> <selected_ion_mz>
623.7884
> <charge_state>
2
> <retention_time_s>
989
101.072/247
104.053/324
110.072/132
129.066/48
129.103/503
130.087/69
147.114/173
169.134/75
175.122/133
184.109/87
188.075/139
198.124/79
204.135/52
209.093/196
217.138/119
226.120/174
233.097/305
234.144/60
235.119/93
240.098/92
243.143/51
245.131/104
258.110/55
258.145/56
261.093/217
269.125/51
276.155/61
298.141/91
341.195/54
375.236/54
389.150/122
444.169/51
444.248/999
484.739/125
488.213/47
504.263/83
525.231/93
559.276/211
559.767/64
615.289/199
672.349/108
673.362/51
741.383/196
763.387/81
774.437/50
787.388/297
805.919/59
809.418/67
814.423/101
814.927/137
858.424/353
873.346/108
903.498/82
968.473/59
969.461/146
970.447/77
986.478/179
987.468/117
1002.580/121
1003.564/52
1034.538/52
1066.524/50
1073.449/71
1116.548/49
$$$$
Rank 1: MEQADLDPAEK
Estimated confidence: 0.99
PTMs: none | Monoisotopic mass: 1245.5547 Da | Precursor mass error: +6.0 ppm | Explained intensity: 55% | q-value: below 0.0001 | Residues whose order the peaks leave open: M1-E2, D5-L6, P8-A9
Annotated peaks: Q immonium at 101.072, M immonium at 104.053, y1-18 at 129.103, y1-17 at 130.087, y1 at 147.114, a2 at 233.097, internal EQ-18 at 240.098, internal EQ at 258.110, y2-18 at 258.145, b2 at 261.093, y2 at 276.155, internal PAE at 298.141, b3 at 389.150, y4 at 444.248, y9-18^2 at 484.739, y5 at 559.276, y7 at 787.388, y8 at 858.424, y9-18 at 968.473, y9-17 at 969.461, y9 at 986.478

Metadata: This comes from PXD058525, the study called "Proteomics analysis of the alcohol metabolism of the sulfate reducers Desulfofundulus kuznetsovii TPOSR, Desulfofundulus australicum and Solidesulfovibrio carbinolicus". Sample details: material: cells; genotype: wild type; treatment: electron donor: methanol; dose: 20 mM; medium: sulfate basal medium with cobalt and vitamin B12; time: mid-exponential phase. The proteins underwent trypsin digestion. Fragment spectra were generated by HCD and measured on Orbitrap Exploris 480.